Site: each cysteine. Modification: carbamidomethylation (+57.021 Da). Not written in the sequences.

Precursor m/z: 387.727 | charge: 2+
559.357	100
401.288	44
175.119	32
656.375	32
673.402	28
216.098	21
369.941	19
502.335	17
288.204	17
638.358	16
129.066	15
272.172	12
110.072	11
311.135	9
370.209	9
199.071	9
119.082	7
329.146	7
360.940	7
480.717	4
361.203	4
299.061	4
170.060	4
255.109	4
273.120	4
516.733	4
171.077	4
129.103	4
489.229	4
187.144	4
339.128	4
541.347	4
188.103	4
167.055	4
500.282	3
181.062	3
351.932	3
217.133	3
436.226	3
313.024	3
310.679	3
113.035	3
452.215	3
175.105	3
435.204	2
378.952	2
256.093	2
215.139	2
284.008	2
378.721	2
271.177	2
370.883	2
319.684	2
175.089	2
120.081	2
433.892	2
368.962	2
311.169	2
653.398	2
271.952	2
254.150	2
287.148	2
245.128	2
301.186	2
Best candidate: TNGTLLR
Confidence in the match: 0.99
Modified residues: none; Explained intensity: 61%; Cleavages seen: 6 of 6; Taxon: Homo sapiens; Measured neutral mass: 773.439 Da
Fragment matches: 175.119 is y(1) +R, 288.204 is y(2) +L, 401.288 is y(3) +L, 502.335 is y(4) +T, 559.357 is y(5) +G, 673.402 is y(6) +N, 216.098 is b(2) +TN, 273.120 is b(3) +G, 271.177 is y(2)-NH3, 541.347 is y(5)-H2O, 656.375 is y(6)-NH3, 199.071 is b(2)-NH3, 255.109 is b(3)-H2O, 256.093 is b(3)-NH3, 188.103 is a(2), 245.128 is a(3), 378.721 is parent-H2O++, 187.144 is internal TL-CO, 215.139 is internal TL

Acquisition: Source organism: Homo sapiens. The proteins were cleaved with trypsin. The data were collected using HCD fragmentation.